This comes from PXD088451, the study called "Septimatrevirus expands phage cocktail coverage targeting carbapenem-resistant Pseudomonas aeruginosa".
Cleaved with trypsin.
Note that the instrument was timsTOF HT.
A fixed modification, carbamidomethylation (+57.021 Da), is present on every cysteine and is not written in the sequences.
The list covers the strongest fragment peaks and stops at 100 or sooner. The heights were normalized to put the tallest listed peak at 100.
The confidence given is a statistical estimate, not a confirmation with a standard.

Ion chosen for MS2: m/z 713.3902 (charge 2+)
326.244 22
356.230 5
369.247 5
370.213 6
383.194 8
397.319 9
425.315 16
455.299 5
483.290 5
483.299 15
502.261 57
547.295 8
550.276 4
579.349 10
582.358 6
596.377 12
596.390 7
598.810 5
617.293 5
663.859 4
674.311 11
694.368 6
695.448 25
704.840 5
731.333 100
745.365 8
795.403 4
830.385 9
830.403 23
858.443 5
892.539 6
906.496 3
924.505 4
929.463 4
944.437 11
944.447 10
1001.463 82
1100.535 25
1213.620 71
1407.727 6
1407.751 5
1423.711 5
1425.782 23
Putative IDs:
* VILVGNVGGDPETR	confident
Chemical formula: C61H104N18O21 | Matched intensity: 74% | Bonds covered: 10 of 13 | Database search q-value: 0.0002 | Neutral mass: 1424.766 Da
Fragment matches: 502.261 is y4; 617.293 is y5; 674.311 is y6; 731.333 is y7; 830.403 is y8; 944.447 is y9; 1001.463 is y10; 1100.535 is y11; 1213.620 is y12; 663.859 is y13^2; 326.244 is b3; 425.315 is b4; 596.377 is b6; 695.448 is b7; 924.505 is b10; 579.349 is b6-17; 906.496 is b10-18; 397.319 is a4